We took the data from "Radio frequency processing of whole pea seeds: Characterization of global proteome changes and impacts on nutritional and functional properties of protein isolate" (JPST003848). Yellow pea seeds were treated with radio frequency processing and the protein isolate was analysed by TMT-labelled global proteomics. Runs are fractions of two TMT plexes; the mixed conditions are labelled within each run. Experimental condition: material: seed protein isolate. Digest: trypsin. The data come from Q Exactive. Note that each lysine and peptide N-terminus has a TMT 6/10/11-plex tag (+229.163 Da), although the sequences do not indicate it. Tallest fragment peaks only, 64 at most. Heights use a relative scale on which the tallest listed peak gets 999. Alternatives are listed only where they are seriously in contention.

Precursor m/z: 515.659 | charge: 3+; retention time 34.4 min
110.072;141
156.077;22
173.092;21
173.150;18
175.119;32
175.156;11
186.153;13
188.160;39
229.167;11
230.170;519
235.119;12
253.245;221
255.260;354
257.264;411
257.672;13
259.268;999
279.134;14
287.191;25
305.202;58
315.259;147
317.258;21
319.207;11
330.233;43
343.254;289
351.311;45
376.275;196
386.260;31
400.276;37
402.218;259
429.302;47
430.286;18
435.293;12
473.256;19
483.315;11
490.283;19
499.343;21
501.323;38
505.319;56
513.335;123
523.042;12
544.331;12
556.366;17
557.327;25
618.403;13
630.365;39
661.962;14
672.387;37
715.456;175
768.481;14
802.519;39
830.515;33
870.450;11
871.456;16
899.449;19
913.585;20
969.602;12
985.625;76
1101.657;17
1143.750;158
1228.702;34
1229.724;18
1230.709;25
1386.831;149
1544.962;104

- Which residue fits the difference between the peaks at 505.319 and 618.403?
  Measured gap 113.084 versus residue mass 113.084: a match to leucine or isoleucine (L/I).

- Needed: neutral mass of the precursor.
  The expression (m/z − 1.00728) × 3 evaluates to 1543.955 Da.

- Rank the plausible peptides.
  GDAKPIEK
Chance of being right: 0.99

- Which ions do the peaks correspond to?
  cleaved tag (230.170) | b2 (402.218) | y1 (376.275) | y4 (715.456) | y6 (1143.750) | prec (1544.962) | y2 (505.319) | a4 (802.519) | b4 (830.515) | b1 (287.191) | b3 (473.256) | y3 (618.403)

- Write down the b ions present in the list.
  b1, b2, b3 and b4.

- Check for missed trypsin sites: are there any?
  The peptide contains none.